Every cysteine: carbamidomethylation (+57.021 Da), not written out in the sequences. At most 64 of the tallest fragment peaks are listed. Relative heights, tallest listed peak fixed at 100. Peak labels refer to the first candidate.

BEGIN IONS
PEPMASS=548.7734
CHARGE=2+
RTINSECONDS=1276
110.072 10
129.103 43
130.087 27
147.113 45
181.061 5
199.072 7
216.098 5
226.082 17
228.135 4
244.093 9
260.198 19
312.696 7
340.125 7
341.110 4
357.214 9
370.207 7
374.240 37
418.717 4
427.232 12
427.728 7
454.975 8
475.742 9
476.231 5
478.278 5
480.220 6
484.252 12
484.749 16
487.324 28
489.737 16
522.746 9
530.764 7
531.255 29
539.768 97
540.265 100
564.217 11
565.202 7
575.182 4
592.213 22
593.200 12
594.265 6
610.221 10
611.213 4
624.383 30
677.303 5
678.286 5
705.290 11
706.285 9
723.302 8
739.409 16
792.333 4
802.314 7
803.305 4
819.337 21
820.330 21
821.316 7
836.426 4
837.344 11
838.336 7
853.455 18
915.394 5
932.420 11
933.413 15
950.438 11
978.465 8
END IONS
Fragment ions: 147.113 y1 +K, 260.198 y2 +L, 374.240 y3 +N, 487.324 y4 +I, 624.383 y5 +H, 312.696 y5 2+, 739.409 y6 +N[Deamidated], 370.207 y6 2+, 853.455 y7 +N, 427.232 y7 2+, 484.252 y8 2+ +N, 244.093 b2 +EN, 610.221 b5 +NN[Deamidated]H, 723.302 b6 +I, 837.344 b7 +N, 950.438 b8 +L, 129.103 y1-H2O, 130.087 y1-NH3, 357.214 y3-NH3, 836.426 y7-NH3, 418.717 y7-NH3 2+, 475.742 y8-NH3 2+, 226.082 b2-H2O, 340.125 b3-H2O, 341.110 b3-NH3, 592.213 b5-H2O, 593.200 b5-NH3, 705.290 b6-H2O, 706.285 b6-NH3, 819.337 b7-H2O, 820.330 b7-NH3, 932.420 b8-H2O, 933.413 b8-NH3, 216.098 a2, 539.768 p-H2O 2+, 540.265 p-NH3 2+, 228.135 int. IN, 478.278 int. HINL, 480.220 int. NN[Deamidated]HI, 110.072 immonium H
Putative peptide: ENNN[Deamidated]HINLK
P(correct): 99%
PTMs: deamidation on N4
Elemental formula: C45H73N15O17
Monoisotopic mass: 1095.5309 Da
Bonds covered: 8 of 8
From protein: Small ubiquitin-related modifier 4 (SUMO4, Q6EEV6)
Residues: 13-21
Organism: Homo sapiens
Measured neutral mass: 1095.532 Da
Order taken from the database: none

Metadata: The sample originates from Homo sapiens. Fragmentation method: HCD.